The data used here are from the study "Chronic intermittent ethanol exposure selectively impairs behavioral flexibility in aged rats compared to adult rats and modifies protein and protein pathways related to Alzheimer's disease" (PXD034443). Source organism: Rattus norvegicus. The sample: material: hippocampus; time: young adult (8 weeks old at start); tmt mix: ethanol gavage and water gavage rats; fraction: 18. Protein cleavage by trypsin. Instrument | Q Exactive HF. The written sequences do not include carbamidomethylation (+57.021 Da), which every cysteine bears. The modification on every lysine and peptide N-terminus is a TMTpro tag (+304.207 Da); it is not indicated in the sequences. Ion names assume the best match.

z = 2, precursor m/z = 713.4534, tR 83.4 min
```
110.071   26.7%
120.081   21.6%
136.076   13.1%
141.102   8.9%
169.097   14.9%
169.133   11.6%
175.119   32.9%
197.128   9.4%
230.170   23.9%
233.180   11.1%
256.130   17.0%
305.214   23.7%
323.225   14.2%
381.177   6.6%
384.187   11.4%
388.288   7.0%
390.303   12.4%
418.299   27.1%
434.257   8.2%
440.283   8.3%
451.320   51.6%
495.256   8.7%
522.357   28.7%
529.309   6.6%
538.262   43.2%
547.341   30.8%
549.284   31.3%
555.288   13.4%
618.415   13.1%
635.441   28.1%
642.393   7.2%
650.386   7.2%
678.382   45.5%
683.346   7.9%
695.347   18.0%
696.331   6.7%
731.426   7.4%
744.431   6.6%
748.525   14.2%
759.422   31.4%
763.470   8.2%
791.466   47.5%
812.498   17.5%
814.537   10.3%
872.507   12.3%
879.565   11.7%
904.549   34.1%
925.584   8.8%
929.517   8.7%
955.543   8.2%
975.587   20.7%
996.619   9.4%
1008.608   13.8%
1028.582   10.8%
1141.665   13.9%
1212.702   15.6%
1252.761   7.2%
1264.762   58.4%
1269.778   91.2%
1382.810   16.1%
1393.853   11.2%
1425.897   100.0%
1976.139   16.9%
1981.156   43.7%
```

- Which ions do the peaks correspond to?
  - y1 +K, 451.32
- y2 +A, 522.36
- y3 +L, 635.44
- y4 +I, 748.53
- y5 +M, 879.57
- y5++, 440.28
- y6 +E, 1008.61
- b1 +L, 418.30
- b2 +E, 547.34
- b3 +M, 678.38
- b4 +I, 791.47
- b5 +L, 904.55
- b6 +A, 975.59
- y3-NH3, 618.42
- a1, 390.30
- a3, 650.39
- a4, 763.47
- parent, 1425.90
- cleaved tag, 305.21

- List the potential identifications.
  LEMILAK
Certainty: 95%
Also possible: IEMLLAK, 5%

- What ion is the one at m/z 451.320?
  It is y1 at m/z 451.320: the last residue (K), charge 1+.

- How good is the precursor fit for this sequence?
  The mass error is 0.0 ppm, as the calculated m/z is 713.4534.